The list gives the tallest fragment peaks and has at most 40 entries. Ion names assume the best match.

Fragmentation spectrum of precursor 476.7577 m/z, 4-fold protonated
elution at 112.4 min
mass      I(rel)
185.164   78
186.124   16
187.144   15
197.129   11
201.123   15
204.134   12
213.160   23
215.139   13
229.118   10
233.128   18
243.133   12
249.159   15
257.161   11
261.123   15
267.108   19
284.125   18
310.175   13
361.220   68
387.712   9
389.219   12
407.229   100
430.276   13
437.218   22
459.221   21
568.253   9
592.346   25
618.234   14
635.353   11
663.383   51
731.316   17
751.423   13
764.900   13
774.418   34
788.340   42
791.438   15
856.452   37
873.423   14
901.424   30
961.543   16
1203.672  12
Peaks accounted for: 310.175 [y2] | 407.229 [y3] | 592.346 [y5] | 663.383 [y6] | 791.438 [y7] | 961.543 [y9] | 1203.672 [y11] | 764.900 [y14^2+] | 213.160 [b2] | 389.219 [y3-H2O] | 774.418 [y7-NH3] | 387.712 [y7-NH3^2+] | 185.164 [a2] | 186.124 [int(GK)] | 215.139 [int(EL-CO)] | 233.128 [int(PY-CO)] | 243.133 [int(EL)] | 257.161 [int(AGK)] | 261.123 [int(PY)] | 267.108 [int(HE)]
ID: VLYGMHELGLQAGKPYK
Confidence: 99%
Error: -0.5 ppm | Share of listed intensity explained: 55% | Bond coverage: 9 of 16 | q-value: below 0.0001 | Protein match: DNA gyrase subunit A (gyrA, Q8KG27) | Organism: Chlorobaculum tepidum | Measured neutral mass: 1903.002 Da | Order not shown by the fragments: V1-L2, G4-H6, E7-L8, G9-L10, G13-K14, Y16-K17

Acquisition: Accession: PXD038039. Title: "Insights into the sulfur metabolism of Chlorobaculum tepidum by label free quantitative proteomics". Source organism: Chlorobaculum tepidum TLS. The sample: material: whole cell lysate; time: 20 hours post incubation. Protease: trypsin. Fragmentation technique: HCD.